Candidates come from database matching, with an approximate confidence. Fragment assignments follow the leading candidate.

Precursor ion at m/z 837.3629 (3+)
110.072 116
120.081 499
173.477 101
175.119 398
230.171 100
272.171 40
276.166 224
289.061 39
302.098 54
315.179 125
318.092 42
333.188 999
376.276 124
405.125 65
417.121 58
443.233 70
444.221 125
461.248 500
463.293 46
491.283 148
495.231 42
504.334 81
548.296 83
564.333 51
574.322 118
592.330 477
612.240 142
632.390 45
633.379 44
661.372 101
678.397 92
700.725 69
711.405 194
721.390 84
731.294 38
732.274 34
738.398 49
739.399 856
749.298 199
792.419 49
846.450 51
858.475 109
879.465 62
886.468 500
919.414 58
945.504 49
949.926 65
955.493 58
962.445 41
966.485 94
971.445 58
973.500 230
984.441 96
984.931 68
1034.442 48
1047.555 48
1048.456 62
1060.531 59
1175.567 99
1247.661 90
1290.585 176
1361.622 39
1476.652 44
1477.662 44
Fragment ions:
ion	m/z
y1 +R	175.119
y2 +T	276.166
y3 +G	333.188
y4 +Q	461.248
y5 +C[+47.9847]	612.240
y6 +H	749.298
y8 +AV	919.414
y9 +D	1034.442
b3 +[+229.1629]-GGF	491.283
b4 +T	592.330
b5 +F	739.399
b6 +F	886.468
b7 +S	973.500
b8 +S	1060.531
b9 +D	1175.567
b10 +D	1290.585
b11 +A	1361.622
b12 +D	1476.652
b16++	949.926
y3-H2O	315.179
y4-H2O	443.233
y4-NH3	444.221
y6-H2O	731.294
y6-NH3	732.274
b4-H2O	574.322
b5-H2O	721.390
b7-H2O	955.493
a4	564.333
a5	711.405
a6	858.475
a7	945.504
internal HC[+47.9847]	289.061
internal DDA	302.098
internal SDD	318.092
internal SSDD	405.125
internal HC[+47.9847]Q	417.121
immonium H	110.072
immonium F	120.081
cleaved tag	230.171
b12 M+1	1477.662
Proposed peptide: [+229.1629]-GGFTFFSSDDADDAVHC[+47.9847]QGTR (confidence 0.90)
Calculated monoisotopic mass: 2509.0655 Da | Matched intensity: 82% | Bond coverage: 17 of 20 | Neutral mass: 2509.067 Da

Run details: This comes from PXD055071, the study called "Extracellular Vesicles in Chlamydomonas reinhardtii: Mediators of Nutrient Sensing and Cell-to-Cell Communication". Origin (species): Chlamydomonas reinhardtii. Sample conditions: material: extracellular vesicles from culture medium. Proteolysis: trypsin. Precursors were fragmented using HCD; instrument: Orbitrap Fusion.